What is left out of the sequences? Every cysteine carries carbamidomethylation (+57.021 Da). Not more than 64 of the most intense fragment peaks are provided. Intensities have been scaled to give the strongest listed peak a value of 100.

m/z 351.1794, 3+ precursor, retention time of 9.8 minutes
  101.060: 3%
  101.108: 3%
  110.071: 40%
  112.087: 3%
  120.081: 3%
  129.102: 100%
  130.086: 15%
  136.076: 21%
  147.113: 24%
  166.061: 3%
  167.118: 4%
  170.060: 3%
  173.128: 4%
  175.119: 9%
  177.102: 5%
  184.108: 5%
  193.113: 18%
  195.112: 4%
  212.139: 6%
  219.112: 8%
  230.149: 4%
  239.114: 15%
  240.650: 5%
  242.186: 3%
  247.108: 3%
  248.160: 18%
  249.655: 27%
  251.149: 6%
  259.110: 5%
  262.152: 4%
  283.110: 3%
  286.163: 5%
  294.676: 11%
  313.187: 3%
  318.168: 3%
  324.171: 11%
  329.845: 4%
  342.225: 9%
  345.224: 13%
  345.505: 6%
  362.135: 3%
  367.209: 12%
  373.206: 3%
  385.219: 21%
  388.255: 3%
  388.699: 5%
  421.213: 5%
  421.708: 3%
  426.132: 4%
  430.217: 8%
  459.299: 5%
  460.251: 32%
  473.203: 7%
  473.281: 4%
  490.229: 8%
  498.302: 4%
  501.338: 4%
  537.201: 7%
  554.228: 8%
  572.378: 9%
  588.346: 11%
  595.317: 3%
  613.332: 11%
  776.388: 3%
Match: KM[Oxidation]YDIHTK - near certain, 99%
Mods: oxidation on M2; Formula: C46H74N12O14S; Calculated monoisotopic mass: 1050.5168 Da; Cleavages seen: 6 of 7; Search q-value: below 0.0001; From protein: Large ribosomal subunit protein uL23 N-terminal domain-containing protein (AXG93_773s1900, A0A176WA95); Residues: 117-124; Neutral mass: 1050.516 Da
Explained peaks:
101.108: a1+
110.071: Imm-H
129.102: y1-H2O+
130.086: y1-NH3+
136.076: Imm-Y
147.113: y1+
184.108: y3-H2O++
193.113: y3++
212.139: b2-CH4SO+
230.149: y2-H2O+
239.114: int HT
240.650: y4-H2O++
248.160: y2+
249.655: y4++
251.149: int IH
259.110: b2-NH3+
329.845: prec-CH4SO+++
345.505: prec-NH3+++
367.209: y3-H2O+
385.219: y3+
388.699: y6++
426.132: int M[Oxidation]YD
490.229: b4-CH4SO+
498.302: y4+
537.201: b4-NH3+
554.228: b4+
595.317: y5-H2O+
613.332: y5+
776.388: y6+

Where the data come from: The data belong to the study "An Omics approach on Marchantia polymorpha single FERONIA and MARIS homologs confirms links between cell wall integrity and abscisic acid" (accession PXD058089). Material from Marchantia polymorpha was analysed. Conditions of this sample: run type: fraction series; material: thallus with rhizoids; pooled conditions: Tak-1, Tak-2, Mpfer-1, Mpmri-1; extract: strong cation exchange fractionation; fraction: SCX fraction 8. Cleaved with trypsin. Fragmentation was carried out by HCD, with Q Exactive Plus as the instrument.